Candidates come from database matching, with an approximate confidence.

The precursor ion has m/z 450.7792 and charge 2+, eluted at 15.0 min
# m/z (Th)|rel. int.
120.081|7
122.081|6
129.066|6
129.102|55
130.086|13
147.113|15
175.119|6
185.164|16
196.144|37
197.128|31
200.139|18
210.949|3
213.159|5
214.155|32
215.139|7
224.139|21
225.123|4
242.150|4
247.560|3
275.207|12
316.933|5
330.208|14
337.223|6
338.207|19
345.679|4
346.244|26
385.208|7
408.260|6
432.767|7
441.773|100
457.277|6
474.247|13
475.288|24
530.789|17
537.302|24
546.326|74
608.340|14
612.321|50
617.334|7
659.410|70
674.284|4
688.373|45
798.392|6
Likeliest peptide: QILAEAKK, 99%
Mods: none
Elemental formula: C40H73N11O12
Theoretical neutral mass: 899.5440 Da
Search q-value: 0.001
From protein: fructose-bisphosphate aldolase (SS50377_10475, V6M755)
Species: Spironucleus salmonicida
Stretches of unproven order: Q1-I2
Labelled peaks: y1 at 147.113 | y2 at 275.207 | y3 at 346.244 | y4 at 475.288 | y5 at 546.326 | y6 at 659.410 | y6^2 at 330.208 | b2 at 242.150 | y1-18 at 129.102 | y1-17 at 130.086 | y4-18 at 457.277 | b2-18 at 224.139 | b2-17 at 225.123 | b3-18 at 337.223 | b3-17 at 338.207 | b4-18 at 408.260 | b5-18 at 537.302 | b6-18 at 608.340 | a2 at 214.155 | parent-18^2 at 441.773 | internal-AK at 200.139 | internal-LAEA at 385.208

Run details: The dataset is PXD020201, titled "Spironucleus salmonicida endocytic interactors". This one is from Spironucleus salmonicida. The sample: extract: native anti-HA co-immunoprecipitation eluate. The sample was digested using trypsin. Tandem mass spectra were obtained on Orbitrap Fusion Lumos.